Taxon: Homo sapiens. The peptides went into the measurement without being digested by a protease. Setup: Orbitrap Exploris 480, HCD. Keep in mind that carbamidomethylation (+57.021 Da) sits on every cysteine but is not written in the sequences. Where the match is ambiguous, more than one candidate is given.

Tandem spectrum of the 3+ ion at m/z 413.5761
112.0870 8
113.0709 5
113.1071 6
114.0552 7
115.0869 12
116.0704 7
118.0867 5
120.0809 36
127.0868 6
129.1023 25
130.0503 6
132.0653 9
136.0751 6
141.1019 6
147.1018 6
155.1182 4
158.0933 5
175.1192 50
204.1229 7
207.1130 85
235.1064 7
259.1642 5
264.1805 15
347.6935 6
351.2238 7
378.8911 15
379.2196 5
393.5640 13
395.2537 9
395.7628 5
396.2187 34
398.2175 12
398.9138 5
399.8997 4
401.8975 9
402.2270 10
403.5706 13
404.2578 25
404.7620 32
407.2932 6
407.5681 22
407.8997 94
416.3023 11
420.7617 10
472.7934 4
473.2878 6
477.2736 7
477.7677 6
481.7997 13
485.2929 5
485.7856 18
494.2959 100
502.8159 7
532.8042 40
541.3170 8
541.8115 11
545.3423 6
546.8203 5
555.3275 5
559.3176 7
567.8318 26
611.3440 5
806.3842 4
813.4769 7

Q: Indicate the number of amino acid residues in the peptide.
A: The peptide has 9 residues.

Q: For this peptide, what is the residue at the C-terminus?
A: R, arginine.

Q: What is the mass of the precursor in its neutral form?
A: Result 1237.706 Da; calc: (m/z − 1.00728) × 3.

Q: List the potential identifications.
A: SFFRREIKR
Posterior probability: 0.98

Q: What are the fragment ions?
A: 112.0870 -> imm. R-17; 120.0809 -> imm. F; 158.0933 -> y1-17; 175.1192 -> y1; 207.1130 -> a2; 235.1064 -> b2; 347.6935 -> b5(2+); 351.2238 -> y5(2+); 407.5681 -> precursor-18(3+); 407.8997 -> precursor-17(3+); 416.3023 -> y3; 420.7617 -> y6-17(2+); 494.2959 -> y7-17(2+); 502.8159 -> y7(2+); 532.8042 -> b8(2+); 545.3423 -> y4; 567.8318 -> y8-17(2+); 806.3842 -> b6-17

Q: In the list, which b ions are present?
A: b2, b5 and b8.